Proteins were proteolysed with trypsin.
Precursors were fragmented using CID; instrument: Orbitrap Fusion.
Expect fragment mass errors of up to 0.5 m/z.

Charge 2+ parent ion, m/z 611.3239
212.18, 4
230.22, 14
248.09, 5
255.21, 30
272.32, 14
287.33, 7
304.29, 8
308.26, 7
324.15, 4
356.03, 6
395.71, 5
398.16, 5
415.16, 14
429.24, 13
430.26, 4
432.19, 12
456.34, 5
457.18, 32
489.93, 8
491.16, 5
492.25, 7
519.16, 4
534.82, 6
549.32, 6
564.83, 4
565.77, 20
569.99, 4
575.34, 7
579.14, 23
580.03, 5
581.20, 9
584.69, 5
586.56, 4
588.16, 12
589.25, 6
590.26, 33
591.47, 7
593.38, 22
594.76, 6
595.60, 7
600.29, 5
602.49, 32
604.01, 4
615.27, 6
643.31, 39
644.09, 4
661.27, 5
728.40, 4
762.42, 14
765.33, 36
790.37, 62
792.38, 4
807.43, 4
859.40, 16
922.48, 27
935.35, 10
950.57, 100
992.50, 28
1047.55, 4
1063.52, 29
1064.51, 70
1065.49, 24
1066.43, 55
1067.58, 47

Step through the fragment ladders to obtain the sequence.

The precursor at m/z 611.3239, charge 2+, has a neutral mass of 1220.633 Da.

Here is the y series, read from the C-terminus and starting from water plus a proton (19.018):
y2 272.32: +253.30 = perhaps P + R (order unknown)
y3 432.19: +159.87 = C(+57.02)
y4 579.14: +146.95 = F
y5 765.33: +186.19 = W
y 935.35: +170.02 = perhaps A + V, or G + L/I (order unknown)
From the final y ion to the full peptide (MH+): 286.29 = G with the terminal +229.16

b series, N-terminal end first, starting from the mass of a proton (1.007):
b1 287.33: +286.32 = G with the terminal +229.16
b 457.18: +169.85 = perhaps A + V, or G + L/I (order unknown)
b 643.31: +186.13 = W
b 790.37: +147.06 = F
b 950.57: +160.20 = C(+57.02)
b 1047.55: +96.98 = P
MH+ minus water minus the last b ion: 156.08 = R

These steps get as far as (tmt)-G[gap 169.85]WFC(cam)PR, leaving the gaps open.

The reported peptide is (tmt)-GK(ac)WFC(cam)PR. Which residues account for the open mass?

K(ac) accounts for the 169.85 gap (calc. 170.106).
Peptide mass: 1220.633 Da (calculated).

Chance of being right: 0.99
Peak identities: y(2)-NH3 255.21 | y(2) 272.32 | b(1) 287.33 | y(3)-NH3 415.16 | a(2) 429.24 | y(3) 432.19 | b(2) 457.18 | y(4) 579.14 | y(4) 13C 580.03 | precursor-H2O++ 602.49 | a(3) 615.27 | b(3) 643.31 | a(4) 762.42 | y(5) 765.33 | b(4) 790.37 | a(5) 922.48 | y(6) 935.35 | b(5) 950.57 | b(6) 1047.55